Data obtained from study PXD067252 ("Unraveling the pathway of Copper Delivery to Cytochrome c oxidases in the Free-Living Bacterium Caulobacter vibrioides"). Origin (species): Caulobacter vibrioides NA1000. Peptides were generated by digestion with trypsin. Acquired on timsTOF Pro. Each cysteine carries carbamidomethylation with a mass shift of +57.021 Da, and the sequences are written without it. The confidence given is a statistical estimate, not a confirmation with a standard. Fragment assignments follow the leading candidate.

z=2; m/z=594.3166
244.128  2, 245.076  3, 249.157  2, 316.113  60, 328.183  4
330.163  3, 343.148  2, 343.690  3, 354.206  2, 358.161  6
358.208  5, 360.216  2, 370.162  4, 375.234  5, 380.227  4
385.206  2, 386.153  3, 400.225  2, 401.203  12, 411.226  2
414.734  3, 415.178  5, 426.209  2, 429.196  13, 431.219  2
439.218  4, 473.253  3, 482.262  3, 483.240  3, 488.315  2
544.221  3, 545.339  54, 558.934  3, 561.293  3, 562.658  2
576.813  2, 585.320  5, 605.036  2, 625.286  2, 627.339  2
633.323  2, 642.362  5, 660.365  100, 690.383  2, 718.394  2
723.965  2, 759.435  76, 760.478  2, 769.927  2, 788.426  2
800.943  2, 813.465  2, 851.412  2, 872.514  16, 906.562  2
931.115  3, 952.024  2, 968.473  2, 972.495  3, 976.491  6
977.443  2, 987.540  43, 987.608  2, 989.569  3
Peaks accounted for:
375.234 y3 +SIR
488.315 y4 +L
545.339 y5 +G
660.365 y6 +D
759.435 y7 +V
872.514 y8 +L
987.540 y9 +D
316.113 b3 +AED
429.196 b4 +L
358.208 y3-NH3
642.362 y6-H2O
625.286 b6-H2O
401.203 a4
245.076 int. ED
328.183 int. DLV
358.161 int. EDL
385.206 int. LVDG
Rank 1: AEDLVDGLSIR
Probability correct: 99%
Not ruled out: none close
Modifications: none
Molecular formula: C50H86N14O19
Calculated mass: 1186.6194 Da
Explained intensity: 77%
Cleavages seen: 7 of 10
Taxon: Caulobacter vibrioides
Precursor neutral mass: 1186.619 Da
Residues whose order the peaks leave open: A1-E2, S9-R11